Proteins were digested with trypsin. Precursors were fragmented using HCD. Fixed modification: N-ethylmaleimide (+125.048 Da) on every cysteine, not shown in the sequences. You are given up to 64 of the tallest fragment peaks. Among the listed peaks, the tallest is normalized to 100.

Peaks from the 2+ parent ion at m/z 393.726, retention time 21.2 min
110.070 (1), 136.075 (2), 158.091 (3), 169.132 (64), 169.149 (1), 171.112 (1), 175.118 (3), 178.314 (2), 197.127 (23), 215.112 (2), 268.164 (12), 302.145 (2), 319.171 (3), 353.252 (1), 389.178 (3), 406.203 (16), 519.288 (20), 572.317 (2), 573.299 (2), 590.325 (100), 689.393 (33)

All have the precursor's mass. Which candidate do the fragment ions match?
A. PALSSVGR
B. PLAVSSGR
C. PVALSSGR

The answer is PVALSSGR, option C.

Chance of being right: 99%
Marked peaks: 175.12 [y_1]; 319.17 [y_3]; 406.20 [y_4]; 519.29 [y_5]; 590.33 [y_6]; 689.39 [y_7]; 197.13 [b_2]; 268.16 [b_3]; 158.09 [y_1-NH3]; 215.11 [y_2-NH3]; 302.15 [y_3-NH3]; 389.18 [y_4-NH3]; 572.32 [y_6-H2O]; 573.30 [y_6-NH3]; 169.13 [a_2]; 171.11 [internal-VA]